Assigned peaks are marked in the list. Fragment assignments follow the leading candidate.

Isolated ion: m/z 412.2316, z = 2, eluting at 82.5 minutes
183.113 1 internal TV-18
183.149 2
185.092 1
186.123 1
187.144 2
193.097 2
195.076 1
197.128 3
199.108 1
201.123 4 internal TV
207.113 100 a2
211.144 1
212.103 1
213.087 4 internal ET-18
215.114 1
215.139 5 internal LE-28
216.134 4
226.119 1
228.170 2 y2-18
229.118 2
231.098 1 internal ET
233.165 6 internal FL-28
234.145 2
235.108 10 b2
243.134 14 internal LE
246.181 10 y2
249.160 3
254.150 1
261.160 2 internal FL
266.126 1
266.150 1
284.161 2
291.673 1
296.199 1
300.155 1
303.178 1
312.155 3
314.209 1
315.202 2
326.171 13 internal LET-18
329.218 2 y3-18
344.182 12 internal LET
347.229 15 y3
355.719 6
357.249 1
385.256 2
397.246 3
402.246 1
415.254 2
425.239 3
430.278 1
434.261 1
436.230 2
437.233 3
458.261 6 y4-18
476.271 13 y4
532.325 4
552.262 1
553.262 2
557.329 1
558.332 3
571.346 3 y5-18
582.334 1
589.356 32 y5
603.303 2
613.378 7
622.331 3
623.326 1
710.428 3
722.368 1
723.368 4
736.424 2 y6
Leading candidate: SFLETVK [99%]
Precursor mass error: -0.1 ppm
Matched intensity: 71%
Protein match: Phosphoribosyl-AMP cyclohydrolase (hisI, Q8KF68)
Order not shown by the fragments: V6-K7

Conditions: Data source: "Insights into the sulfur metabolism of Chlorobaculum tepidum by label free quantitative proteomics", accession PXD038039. Sample organism: Chlorobaculum tepidum TLS. Sample conditions: material: whole cell lysate; time: 40 hours post incubation. Digest: trypsin. Precursor fragmentation: HCD.